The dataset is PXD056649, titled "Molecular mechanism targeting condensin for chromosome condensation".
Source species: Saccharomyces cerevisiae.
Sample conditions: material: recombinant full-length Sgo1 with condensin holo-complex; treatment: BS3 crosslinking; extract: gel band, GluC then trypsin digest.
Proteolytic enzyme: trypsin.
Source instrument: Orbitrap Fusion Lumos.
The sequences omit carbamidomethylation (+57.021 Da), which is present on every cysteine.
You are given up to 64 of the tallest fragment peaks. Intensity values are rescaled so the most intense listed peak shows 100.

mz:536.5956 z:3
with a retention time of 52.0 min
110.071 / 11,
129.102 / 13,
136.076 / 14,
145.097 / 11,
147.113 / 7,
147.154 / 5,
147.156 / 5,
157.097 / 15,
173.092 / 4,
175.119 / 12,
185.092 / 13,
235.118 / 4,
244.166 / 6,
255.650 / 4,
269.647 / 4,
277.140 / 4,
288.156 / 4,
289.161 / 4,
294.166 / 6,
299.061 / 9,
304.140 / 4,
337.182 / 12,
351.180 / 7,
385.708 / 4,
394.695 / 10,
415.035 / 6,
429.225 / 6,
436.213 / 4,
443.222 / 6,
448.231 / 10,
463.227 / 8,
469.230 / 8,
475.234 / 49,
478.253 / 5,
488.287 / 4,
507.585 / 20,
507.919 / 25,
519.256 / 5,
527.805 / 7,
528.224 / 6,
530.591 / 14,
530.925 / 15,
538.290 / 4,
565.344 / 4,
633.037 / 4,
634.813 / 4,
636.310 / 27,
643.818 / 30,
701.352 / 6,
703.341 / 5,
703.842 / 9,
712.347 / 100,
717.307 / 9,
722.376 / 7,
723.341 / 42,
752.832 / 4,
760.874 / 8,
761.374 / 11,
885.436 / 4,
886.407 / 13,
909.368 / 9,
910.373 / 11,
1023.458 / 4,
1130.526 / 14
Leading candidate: SPHRPFYSTSSWR, probability 99%
Modified residues: none | Chemical formula: C73H102N22O20 | Monoisotopic mass: 1606.7641 Da | Error: +0.6 ppm | Explained intensity: 69% | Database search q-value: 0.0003 | Source protein: Maintenance of telomere capping protein 5 (MTC5, Q03897) | Order taken from the database: T9-S10, S11-W12
Assignments: 110.071 -> H immonium, 136.076 -> Y immonium, 157.097 -> a(2), 175.119 -> y(1), 185.092 -> b(2), 235.118 -> internal PH, 288.156 -> b(5)++, 294.166 -> internal HR, 304.140 -> b(3)-H2O, 443.222 -> b(7)++, 448.231 -> y(3), 475.234 -> y(11)+++, 478.253 -> b(4), 507.585 -> y(12)+++, 507.919 -> y(12)+++ 13C, 530.591 -> prec-H2O+++, 530.925 -> prec-NH3+++, 538.290 -> internal HRPF, 634.813 -> y(10)-H2O++, 636.310 -> y(5), 643.818 -> y(10)++, 703.341 -> y(11)-H2O++, 712.347 -> y(11)++, 722.376 -> b(6), 723.341 -> y(6), 760.874 -> y(12)++, 761.374 -> y(12)++ 13C, 885.436 -> b(7), 886.407 -> y(7), 1130.526 -> y(9)